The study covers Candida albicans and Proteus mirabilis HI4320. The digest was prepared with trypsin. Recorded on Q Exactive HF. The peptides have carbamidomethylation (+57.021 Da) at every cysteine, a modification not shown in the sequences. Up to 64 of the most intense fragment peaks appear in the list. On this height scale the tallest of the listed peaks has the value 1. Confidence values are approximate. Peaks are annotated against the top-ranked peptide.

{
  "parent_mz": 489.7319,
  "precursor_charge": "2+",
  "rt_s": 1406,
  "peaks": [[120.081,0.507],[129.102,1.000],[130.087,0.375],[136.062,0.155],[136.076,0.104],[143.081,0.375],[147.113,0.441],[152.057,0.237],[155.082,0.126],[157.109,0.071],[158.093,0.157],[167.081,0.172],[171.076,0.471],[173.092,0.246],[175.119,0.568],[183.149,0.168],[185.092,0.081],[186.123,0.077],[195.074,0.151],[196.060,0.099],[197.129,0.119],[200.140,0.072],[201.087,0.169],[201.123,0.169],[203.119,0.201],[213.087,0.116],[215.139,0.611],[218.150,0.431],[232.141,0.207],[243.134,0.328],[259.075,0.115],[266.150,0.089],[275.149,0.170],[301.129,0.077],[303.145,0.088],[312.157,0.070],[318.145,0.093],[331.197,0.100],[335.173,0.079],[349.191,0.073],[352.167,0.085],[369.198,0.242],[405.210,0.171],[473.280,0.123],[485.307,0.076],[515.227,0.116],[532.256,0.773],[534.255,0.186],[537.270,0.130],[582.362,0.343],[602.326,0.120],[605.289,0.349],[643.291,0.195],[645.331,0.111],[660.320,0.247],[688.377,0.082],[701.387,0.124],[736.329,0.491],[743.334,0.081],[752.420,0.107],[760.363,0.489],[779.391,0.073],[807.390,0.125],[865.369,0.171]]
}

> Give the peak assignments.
[(157.109, "y1-18"), (158.093, "y1-17"), (175.119, "y1"), (215.139, "a2"), (243.134, "b2"), (303.145, "y5^2"), (405.210, "y3"), (534.255, "y4"), (605.289, "y5"), (736.329, "y6"), (865.369, "y7")]

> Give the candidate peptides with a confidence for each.
LEMAETER
Confidence: high, 99%

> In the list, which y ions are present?
y1, y3, y4, y5, y6 and y7.